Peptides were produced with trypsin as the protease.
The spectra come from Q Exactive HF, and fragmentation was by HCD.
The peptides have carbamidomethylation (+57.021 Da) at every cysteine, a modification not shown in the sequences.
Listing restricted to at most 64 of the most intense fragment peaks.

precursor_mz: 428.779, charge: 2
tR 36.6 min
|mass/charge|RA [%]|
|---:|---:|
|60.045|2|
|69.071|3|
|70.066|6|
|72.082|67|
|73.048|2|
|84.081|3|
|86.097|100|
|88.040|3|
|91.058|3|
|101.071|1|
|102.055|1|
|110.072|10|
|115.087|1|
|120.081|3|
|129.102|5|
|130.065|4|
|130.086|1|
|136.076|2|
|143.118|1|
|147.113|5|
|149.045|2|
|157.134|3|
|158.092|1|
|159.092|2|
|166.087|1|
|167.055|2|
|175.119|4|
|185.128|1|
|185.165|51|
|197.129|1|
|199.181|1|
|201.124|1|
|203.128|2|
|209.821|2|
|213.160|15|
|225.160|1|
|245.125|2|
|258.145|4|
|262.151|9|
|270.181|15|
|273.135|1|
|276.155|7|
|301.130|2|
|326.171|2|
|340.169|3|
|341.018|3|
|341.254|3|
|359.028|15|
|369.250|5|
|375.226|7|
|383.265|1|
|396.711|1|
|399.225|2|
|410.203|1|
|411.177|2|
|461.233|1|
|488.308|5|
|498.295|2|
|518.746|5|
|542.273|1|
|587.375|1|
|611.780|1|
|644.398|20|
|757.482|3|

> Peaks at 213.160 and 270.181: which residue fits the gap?
Gap of 57.021 observed, consistent with residue mass 57.021 for glycine (G).

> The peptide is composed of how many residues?
It has 8 residues.

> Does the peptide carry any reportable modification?
The answer is no.

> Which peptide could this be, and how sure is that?
  VLGVLVEK	0.99

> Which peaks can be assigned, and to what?
147.113 = y1 +K, 276.155 = y2 +E, 375.226 = y3 +V, 488.308 = y4 +L, 587.375 = y5 +V, 644.398 = y6 +G, 757.482 = y7 +L, 213.160 = b2 +VL, 270.181 = b3 +G, 369.250 = b4 +V, 129.102 = y1-H2O, 130.086 = y1-NH3, 258.145 = y2-H2O, 185.165 = a2, 341.254 = a4, 383.265 = internal-LGVL, 72.082 = Imm-V, 84.081 = Imm-K-NH3, 86.097 = Imm-L/I, 102.055 = Imm-E

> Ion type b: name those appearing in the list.
b2, b3 and b4.

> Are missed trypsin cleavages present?
No, none.